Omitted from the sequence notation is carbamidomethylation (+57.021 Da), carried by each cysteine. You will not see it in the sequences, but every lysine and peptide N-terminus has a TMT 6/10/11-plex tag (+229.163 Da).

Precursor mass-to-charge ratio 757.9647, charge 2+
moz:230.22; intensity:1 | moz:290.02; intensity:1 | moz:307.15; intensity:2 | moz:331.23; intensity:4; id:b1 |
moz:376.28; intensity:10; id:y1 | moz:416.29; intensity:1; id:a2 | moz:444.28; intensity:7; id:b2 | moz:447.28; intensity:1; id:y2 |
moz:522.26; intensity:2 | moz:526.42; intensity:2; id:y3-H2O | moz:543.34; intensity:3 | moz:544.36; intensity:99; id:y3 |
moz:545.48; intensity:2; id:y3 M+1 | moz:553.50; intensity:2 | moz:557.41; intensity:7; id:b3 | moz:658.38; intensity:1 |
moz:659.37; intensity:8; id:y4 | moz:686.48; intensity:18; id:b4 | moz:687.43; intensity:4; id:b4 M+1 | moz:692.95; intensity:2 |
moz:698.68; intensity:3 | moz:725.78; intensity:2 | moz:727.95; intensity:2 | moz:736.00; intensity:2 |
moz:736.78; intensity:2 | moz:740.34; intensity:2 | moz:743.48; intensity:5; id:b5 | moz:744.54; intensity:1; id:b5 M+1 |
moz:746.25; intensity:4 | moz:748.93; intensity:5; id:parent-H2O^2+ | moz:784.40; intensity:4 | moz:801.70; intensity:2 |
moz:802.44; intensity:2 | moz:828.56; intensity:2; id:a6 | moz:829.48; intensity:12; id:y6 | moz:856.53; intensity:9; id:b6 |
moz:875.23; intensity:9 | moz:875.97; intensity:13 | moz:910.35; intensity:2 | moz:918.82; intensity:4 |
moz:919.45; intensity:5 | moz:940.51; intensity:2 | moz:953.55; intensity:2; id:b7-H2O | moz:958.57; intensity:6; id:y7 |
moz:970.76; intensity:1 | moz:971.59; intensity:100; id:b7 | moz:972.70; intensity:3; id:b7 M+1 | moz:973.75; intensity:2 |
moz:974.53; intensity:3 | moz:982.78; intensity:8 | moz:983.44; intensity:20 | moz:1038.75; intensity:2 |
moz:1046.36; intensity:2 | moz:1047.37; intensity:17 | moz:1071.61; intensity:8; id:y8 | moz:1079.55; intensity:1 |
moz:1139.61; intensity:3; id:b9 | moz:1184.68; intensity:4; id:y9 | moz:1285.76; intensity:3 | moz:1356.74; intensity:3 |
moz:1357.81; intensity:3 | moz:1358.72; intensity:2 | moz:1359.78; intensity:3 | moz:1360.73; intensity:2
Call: TILEGIDPAK [near certain, 99%]
Modifications: only the fixed ones; Error: +1.8 ppm; Intensity explained: 69%; Neutral mass: 1513.915 Da; Order not fixed by the main ion series: none

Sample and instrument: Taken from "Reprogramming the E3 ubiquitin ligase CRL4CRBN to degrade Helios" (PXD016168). Material from Homo sapiens was analysed. Recorded for this sample: run type: fraction series; strain: Jurkat; material: cells; health: T-cell acute lymphoblastic leukemia cell line; time: 4 hours; tmt channels: vehicle (DMSO) x3, ALV1 1 µM, ALV2 1 µM; fraction: 1. Cleaved with trypsin. The spectra come from Orbitrap Fusion Lumos, and fragmentation was by CID. Fragment tolerance: 0.5 m/z.